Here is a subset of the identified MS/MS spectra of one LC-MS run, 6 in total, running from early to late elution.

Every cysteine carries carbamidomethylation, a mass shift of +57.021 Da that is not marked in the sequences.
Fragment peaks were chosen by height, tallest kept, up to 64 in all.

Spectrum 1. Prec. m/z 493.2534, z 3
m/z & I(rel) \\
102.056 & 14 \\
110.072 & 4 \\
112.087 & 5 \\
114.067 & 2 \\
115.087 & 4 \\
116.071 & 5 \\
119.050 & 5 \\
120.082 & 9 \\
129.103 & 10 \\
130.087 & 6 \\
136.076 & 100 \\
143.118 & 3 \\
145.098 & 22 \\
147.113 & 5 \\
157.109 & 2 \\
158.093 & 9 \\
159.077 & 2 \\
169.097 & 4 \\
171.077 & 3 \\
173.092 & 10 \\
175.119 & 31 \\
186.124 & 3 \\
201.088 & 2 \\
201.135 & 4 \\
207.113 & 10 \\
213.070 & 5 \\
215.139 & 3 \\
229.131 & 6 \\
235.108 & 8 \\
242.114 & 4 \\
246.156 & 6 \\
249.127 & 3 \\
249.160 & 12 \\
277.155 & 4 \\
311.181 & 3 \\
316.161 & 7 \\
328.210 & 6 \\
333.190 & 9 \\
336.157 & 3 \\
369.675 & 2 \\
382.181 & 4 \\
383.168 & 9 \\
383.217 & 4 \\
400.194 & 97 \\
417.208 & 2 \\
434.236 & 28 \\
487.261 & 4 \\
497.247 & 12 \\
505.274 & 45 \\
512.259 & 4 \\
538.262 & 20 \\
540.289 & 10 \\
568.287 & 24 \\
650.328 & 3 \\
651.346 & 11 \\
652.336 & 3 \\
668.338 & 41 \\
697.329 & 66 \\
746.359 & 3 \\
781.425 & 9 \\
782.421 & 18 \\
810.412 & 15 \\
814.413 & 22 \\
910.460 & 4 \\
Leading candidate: RAGDPAELYATSAR
Confidence in the match: secure
Formula: C62H100N20O22; Error: +4.2 ppm
Annotation:
y1	175.119
y2	246.156
y3	333.190
y4	434.236
y5	505.274
y6	668.338
y7	781.425
y8	910.460
b4	400.194
b5	497.247
b5++	249.127
b6	568.287
b7	697.329
b8	810.412
y1-H2O	157.109
y1-NH3	158.093
y2-NH3	229.131
y3-NH3	316.161
y4-NH3	417.208
y5-H2O	487.261
y6-H2O	650.328
b4-H2O	382.181
b4-NH3	383.168
a6	540.289
a8	782.421
internal SA	159.077
internal PA	169.097
internal AE	201.088
internal YA-CO	207.113
internal YA	235.108
internal LY-CO	249.160
internal LY	277.155
E immonium	102.056
R-NH3 immonium	112.087
Y immonium	136.076
Probably mixed in: TAYIYAER (2+), giving b2 173.092, b3 336.157, y4 538.262, y5 651.346, y6 814.413

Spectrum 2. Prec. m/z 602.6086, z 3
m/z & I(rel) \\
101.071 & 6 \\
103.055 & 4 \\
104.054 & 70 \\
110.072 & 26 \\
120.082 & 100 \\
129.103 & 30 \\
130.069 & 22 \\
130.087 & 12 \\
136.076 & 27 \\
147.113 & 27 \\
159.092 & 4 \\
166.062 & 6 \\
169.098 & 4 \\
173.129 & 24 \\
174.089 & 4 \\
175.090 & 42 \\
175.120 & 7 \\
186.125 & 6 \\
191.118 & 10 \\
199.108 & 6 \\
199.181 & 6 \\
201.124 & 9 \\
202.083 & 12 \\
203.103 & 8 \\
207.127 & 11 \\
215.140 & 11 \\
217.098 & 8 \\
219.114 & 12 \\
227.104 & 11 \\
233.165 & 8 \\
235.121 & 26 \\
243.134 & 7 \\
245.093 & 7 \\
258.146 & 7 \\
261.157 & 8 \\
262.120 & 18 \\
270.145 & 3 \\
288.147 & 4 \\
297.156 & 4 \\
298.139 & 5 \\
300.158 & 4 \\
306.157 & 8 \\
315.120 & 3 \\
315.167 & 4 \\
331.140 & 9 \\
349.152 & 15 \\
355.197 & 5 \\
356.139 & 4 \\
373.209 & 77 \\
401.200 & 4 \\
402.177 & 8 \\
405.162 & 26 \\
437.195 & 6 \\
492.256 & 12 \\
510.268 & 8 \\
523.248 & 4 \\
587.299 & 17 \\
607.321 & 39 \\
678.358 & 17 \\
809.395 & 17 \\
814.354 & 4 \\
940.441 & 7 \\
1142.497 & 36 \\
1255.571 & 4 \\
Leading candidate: MAFNSISDMMAPHPEK
Confidence in the match: secure
Formula: C77H120N20O24S3; Error: +5.2 ppm
Annotation:
y1	147.113
y3	373.209
y4	510.268
y5	607.321
y6	678.358
y7	809.395
y8	940.441
y10	1142.497
y1-H2O	129.103
y1-NH3	130.087
y2-H2O	258.146
y2-NH3++	130.069
y3-H2O	355.197
y4-H2O	492.256
a2	175.090
internal AP	169.098
internal SI-CO	173.129
internal NS-CO	174.089
internal AF-CO	191.118
internal PE-CO	199.108
internal SI	201.124
internal NS	202.083
internal PH-CO	207.127
internal AF	219.114
internal PE	227.104
internal PH	235.121
internal FN	262.120
internal NSI-H2O	297.156
internal APH	306.157
internal NSI	315.167
internal FNS-H2O	331.140
internal FNS	349.152
internal MAPH	437.195
M immonium	104.054
H immonium	110.072
F immonium	120.082

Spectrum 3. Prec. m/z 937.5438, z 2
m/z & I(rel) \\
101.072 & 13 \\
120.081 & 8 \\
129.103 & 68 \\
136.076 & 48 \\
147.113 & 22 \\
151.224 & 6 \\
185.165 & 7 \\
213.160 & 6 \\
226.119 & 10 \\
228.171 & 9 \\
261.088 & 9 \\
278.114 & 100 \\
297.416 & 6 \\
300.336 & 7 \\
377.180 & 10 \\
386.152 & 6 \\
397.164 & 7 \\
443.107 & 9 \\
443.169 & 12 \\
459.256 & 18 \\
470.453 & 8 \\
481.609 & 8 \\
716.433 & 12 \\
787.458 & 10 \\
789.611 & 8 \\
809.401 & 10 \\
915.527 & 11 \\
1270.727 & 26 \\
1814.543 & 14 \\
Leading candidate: YNVKVELIQAGTGQLLK
Confidence in the match: probable
Formula: C85H144N22O25; Error: +3.1 ppm
Annotation:
y1	147.113
y7	716.433
y8	787.458
y9	915.527
y12	1270.727
b2	278.114
b3	377.180
y1-H2O	129.103
b2-NH3	261.088
internal VK	228.171
Q immonium	101.072
Y immonium	136.076

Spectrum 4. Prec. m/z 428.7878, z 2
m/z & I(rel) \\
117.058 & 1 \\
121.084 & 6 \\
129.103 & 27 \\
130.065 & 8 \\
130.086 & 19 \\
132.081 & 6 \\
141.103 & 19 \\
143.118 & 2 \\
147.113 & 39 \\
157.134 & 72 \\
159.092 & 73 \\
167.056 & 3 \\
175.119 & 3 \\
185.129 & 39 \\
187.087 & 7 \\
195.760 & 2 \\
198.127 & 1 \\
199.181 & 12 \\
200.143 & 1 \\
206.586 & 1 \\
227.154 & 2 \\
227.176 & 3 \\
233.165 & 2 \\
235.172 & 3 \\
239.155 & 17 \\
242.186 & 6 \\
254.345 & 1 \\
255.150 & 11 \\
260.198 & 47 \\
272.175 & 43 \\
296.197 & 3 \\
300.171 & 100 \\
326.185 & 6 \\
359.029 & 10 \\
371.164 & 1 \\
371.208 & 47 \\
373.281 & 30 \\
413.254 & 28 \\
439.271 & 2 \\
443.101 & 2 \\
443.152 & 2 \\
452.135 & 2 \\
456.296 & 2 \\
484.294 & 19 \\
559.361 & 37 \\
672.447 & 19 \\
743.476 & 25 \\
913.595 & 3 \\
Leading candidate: LAIWLLK
Confidence in the match: secure
Formula: C44H73N9O8; Error: +3.3 ppm
Annotation:
y1	147.113
y2	260.198
y3	373.281
y4	559.361
y5	672.447
y6	743.476
b2	185.129
b4	484.294
y1-H2O	129.103
y1-NH3	130.086
y2-H2O	242.186
a2	157.134
a4	456.296
internal LL-CO	199.181
internal LL	227.176
internal IW-CO	272.175
internal IW	300.171
internal AIW	371.208
internal IWL	413.254
W immonium	159.092

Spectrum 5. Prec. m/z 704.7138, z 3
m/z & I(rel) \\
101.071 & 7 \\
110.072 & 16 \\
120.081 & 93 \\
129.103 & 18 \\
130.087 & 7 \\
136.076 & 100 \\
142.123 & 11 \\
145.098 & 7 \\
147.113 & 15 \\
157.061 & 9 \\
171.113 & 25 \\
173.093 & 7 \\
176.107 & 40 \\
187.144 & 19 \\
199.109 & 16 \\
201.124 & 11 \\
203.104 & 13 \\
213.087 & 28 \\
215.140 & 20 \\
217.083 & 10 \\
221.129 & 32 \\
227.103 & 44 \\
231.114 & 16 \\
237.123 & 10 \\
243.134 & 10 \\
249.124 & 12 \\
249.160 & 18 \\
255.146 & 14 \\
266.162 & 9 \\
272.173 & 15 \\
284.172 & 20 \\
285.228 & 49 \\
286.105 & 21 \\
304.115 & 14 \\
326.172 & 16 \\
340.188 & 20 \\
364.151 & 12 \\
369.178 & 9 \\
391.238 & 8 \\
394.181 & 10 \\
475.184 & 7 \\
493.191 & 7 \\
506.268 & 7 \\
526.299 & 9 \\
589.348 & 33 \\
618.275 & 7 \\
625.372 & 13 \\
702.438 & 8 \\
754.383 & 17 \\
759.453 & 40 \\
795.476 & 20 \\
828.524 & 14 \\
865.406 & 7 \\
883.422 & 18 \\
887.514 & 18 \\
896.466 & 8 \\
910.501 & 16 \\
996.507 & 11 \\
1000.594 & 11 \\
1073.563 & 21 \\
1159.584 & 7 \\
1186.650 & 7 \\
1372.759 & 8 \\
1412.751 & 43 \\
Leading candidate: GLLSSEIPEIYDGIVEIHK
Confidence in the match: secure
Formula: C96H154N22O31; Error: +2.1 ppm
Annotation:
y1	147.113
y2	284.172
y4	526.299
y5	625.372
y7	795.476
y8	910.501
y9	1073.563
y10	1186.650
y12	1412.751
b2	171.113
y1-H2O	129.103
y1-NH3	130.087
y2-H2O	266.162
internal SSE-H2O	286.105
internal SSE	304.115
internal EIP	340.188
internal PEIYD	618.275
H immonium	110.072
Y immonium	136.076
Probably mixed in: FTYLETFDMLK (2+), giving b2 249.124, y3 391.238, y4 506.268, y6 754.383, y7 883.422, y8 996.507

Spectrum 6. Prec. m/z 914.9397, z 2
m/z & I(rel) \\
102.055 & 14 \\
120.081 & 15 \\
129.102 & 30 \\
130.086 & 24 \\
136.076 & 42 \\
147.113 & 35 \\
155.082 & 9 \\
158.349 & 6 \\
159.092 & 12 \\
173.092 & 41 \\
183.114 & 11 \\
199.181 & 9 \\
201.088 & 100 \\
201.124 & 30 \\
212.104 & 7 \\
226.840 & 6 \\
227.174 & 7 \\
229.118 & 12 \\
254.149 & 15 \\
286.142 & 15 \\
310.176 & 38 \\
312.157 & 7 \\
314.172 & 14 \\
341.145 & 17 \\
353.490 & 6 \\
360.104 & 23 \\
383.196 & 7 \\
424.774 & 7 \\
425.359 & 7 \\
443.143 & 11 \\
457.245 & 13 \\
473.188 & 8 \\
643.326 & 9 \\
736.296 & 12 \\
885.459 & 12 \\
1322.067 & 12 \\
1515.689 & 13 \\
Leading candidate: AEISAIDEDIEWFYK
Confidence in the match: secure
Formula: C85H121N17O28; Error: +4.5 ppm
Annotation:
y1	147.113
y2	310.176
y3	457.245
y4	643.326
y6	885.459
y12	1515.689
b2	201.088
b3	314.172
y1-H2O	129.102
y1-NH3	130.086
b4-H2O	383.196
a2	173.092
internal IS-H2O	183.114
internal IS	201.124
internal ID	229.118
internal DED	360.104
internal IDED	473.188
E immonium	102.055
F immonium	120.081
Y immonium	136.076
W immonium	159.092

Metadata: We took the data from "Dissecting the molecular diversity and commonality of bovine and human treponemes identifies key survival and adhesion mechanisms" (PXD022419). The sample: material: cell pellet. Enzymatic digestion was performed using trypsin. The instrument used was Q Exactive.